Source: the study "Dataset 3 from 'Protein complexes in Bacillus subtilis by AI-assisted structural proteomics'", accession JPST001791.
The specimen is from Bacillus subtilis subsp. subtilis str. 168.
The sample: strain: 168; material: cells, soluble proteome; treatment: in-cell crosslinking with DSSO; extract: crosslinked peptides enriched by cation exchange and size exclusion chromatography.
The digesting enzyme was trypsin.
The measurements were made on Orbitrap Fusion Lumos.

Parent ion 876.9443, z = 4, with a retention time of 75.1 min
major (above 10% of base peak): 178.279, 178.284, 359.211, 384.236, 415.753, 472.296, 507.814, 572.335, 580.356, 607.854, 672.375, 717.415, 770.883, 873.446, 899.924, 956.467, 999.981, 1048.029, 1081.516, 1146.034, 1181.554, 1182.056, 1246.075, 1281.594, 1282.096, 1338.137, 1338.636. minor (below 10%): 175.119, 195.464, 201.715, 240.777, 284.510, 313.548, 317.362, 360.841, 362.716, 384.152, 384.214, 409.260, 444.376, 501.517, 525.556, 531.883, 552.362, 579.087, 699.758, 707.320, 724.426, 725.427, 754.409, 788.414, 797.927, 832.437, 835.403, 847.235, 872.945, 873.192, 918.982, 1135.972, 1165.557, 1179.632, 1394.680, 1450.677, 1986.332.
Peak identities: 175.119 is y1 | 359.211 is b6++ | 362.716 is y5++ | 384.236 is b3 | 415.753 is b7++ | 472.296 is b8++ | 507.814 is b9++ | 552.362 is a5 | 572.335 is b10++ | 580.356 is b5 | 607.854 is b11++ | 672.375 is b12++ | 717.415 is b6 | 724.426 is y5 | 770.883 is y13++ | 788.414 is b14-H2O++ | 835.403 is y14++ | 899.924 is y15++ | 956.467 is y16++ | 999.981 is y17++ | 1081.516 is y18++ | 1146.034 is y19++ | 1179.632 is y10 | 1181.554 is y20++ | 1182.056 is y20++ isotope | 1246.075 is y21++ | 1281.594 is y22++ | 1282.096 is y22++ isotope | 1338.137 is y23++ | 1338.636 is y23++ isotope | 1394.680 is y24++
Peptide matches:
* RNIPVHILAEAEYSIEEEMTATPADFFVRR [almost certain, 99%]
Mods: none
Error: -0.8 ppm
Bonds covered: 17 of 29
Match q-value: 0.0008
From protein: Aerobic glycerol-3-phosphate dehydrogenase (glpD, P18158)
Protein's organism: Bacillus subtilis
Observed mass: 3503.748 Da
Order not fixed by the main ion series: R1-I3, P4-V5, E18-T20, A21-D25, F26-R29